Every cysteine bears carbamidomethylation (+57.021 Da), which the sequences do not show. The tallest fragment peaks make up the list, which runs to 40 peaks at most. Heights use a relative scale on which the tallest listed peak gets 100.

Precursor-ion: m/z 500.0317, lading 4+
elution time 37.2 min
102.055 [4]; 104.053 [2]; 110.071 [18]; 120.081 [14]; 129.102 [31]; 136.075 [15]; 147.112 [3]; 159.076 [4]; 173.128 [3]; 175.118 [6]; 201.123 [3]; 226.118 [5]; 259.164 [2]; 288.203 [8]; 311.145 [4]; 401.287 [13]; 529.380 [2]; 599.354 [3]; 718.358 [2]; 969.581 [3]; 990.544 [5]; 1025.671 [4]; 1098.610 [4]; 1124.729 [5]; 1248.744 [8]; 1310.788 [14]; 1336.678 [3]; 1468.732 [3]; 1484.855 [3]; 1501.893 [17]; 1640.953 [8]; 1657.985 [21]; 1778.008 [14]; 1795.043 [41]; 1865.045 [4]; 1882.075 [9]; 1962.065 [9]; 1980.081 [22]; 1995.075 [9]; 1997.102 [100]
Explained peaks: {"immonium H": 110.071, "immonium F": 120.081, "internal-TG": 159.076, "internal-VT-CO": 173.128, "y1": 175.118, "internal-VT": 201.123, "y2": 288.203, "y3": 401.287, "y4": 529.380, "b13-H2O": 1336.678, "b14": 1468.732, "y13-NH3": 1484.855, "y13": 1501.893, "y15-NH3": 1640.953, "y15": 1657.985, "y16-NH3": 1778.008, "y16": 1795.043, "y17-NH3": 1865.045, "y17": 1882.075, "p": 1997.102}
Candidates, best first: {"DSHGVAQVRFVTGNKILR": 0.90}
Formula: C87H145N29O25
Theoretical neutral mass: 1996.0966 Da
Precursor mass error: +0.5 ppm
Explained intensity: 66%
Bonds covered: 8 of 17
Organism: Mus musculus
Residues whose order the peaks leave open: G4-V5, A6-N14

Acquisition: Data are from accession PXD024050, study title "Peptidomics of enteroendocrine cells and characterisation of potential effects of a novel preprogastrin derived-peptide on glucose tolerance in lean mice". Organism: Mus musculus. The workflow contained no protease digestion step. The data come from Q Exactive.